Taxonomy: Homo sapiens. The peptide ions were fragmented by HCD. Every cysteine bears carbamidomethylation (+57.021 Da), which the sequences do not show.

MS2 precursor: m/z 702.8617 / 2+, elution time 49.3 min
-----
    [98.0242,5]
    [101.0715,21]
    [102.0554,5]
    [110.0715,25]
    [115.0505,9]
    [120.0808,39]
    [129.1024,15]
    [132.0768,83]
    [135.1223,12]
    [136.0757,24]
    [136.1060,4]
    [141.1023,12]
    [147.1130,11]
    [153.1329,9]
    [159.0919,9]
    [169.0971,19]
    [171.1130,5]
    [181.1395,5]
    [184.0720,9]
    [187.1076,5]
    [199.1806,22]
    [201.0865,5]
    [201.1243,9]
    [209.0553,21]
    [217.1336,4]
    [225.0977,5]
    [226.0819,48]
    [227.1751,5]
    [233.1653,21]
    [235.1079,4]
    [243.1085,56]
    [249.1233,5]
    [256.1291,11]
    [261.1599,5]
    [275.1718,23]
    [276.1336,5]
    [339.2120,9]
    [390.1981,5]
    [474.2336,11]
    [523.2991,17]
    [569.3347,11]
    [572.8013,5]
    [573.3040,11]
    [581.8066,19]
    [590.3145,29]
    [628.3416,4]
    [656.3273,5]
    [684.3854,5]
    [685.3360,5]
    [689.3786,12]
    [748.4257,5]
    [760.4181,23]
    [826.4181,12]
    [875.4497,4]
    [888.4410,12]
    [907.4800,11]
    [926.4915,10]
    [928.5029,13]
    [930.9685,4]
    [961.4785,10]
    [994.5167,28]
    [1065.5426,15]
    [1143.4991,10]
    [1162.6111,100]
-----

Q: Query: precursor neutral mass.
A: It is 1403.709 Da, since (m/z − 1.00728) × 2 gives that value.

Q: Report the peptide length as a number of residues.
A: Peptide length = 14 residues.

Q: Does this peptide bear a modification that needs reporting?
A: Yes. Mods: deamidation on N11.

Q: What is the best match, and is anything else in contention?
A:
1. NQPASFAVSLN[+0.9840]GAK | confident

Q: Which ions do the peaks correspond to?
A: y12 = 1162.6111, b2 = 243.1085, b2-NH3 = 226.0819, immonium F = 120.0808, y6 = 590.3145, y10 = 994.5167, y8 = 760.4181, y3 = 275.1718, immonium Q = 101.0715, internal-PA = 169.0971, y12++ = 581.8066, y11 = 1065.5426, y1-H2O = 129.1024, y7 = 689.3786, internal-PA-CO = 141.1023, y9 = 907.4800, y1 = 147.1130, internal-PASFAV = 573.3040, internal-PASFA = 474.2336, internal-PAS = 256.1291, y2-NH3 = 201.1243, internal-AV = 171.1130, y4 = 390.1981, b2-H2O = 225.0977, y12-H2O++ = 572.8013, internal-VS = 187.1076, internal-SF = 235.1079

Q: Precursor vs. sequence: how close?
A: Using the theoretical m/z of 702.8595, one obtains an error of +3.1 ppm.

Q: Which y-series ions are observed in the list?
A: y1, y3, y4, y6, y7, y8, y9, y10, y11 and y12.

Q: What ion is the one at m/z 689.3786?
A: m/z 689.3786 is due to y7, that is, the last 7 residues (VSLNGAK), charge 1+.

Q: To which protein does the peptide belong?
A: Filamin-A (FLNA, P21333), residues 2348 to 2361.